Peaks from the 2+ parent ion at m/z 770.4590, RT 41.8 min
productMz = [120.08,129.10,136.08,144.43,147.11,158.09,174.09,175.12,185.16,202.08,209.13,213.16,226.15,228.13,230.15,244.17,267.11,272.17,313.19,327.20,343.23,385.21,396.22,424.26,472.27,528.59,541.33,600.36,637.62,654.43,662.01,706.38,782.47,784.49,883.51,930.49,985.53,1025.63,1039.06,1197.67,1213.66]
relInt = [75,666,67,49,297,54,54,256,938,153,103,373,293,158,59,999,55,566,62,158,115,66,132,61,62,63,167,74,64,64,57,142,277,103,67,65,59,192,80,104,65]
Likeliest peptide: VINSTGALALKEVPK [99%]
Chemical formula: C69H122N18O21 | Precursor mass error: +0.2 ppm | Bonds covered: 9 of 14 | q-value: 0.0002 | Source protein: Dihydrolipoyl dehydrogenase (lpdA, A0A0B6AH20) | Organism: Priestia megaterium
Annotation:
y1	147.11
y2	244.17
y3	343.23
y4	472.27
y5	600.36
y7	784.49
y10	1025.63
b2	213.16
b3	327.20
b12	1197.67
y1-H2O	129.10
y2-H2O	226.15
b4-H2O	396.22
a2	185.16
NS-CO internal	174.09
NS internal	202.08
IN internal	228.13
GALA internal	313.19

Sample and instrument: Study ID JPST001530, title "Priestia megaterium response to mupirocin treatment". The sample originates from Priestia megaterium NBRC 15308 = ATCC 14581. Conditions of this sample: strain: NBRC 15308 (ATCC 14581). Protease used: trypsin. The instrument used was Q Exactive.